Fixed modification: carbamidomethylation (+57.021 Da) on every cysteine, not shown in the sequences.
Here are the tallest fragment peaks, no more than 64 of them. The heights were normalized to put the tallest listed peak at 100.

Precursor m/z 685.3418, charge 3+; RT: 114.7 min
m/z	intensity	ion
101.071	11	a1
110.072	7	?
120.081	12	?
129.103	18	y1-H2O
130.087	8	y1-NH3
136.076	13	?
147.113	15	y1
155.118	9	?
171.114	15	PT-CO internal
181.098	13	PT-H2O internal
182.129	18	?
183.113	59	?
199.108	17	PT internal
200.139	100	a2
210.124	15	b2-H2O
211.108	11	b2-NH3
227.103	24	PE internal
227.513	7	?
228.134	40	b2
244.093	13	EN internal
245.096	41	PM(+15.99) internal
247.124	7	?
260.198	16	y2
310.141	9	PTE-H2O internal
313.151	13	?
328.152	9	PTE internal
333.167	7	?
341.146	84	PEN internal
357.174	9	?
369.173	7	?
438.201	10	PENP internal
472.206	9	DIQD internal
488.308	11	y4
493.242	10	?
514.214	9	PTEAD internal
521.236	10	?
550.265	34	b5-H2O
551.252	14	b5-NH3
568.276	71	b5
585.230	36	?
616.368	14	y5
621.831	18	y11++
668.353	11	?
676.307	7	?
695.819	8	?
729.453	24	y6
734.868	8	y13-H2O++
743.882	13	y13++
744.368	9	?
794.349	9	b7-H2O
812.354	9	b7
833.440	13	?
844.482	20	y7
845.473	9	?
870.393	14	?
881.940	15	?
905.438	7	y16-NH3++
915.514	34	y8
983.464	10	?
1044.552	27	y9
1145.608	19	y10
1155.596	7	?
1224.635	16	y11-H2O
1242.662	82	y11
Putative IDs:
1. QVPENPM(+15.99)PTEADIQDILK: 0.99
Modified residues: oxidation on M7
Molecular formula: C88H144N22O32S
Error: -0.1 ppm
Share of listed intensity explained: 74%
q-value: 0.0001
Measured neutral mass: 2053.004 Da

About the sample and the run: The sample was prepared from Saccharomyces cerevisiae. The sample: material: mitochondria. Enzymatic digestion was performed using trypsin. Acquisition was done on Orbitrap Exploris 480.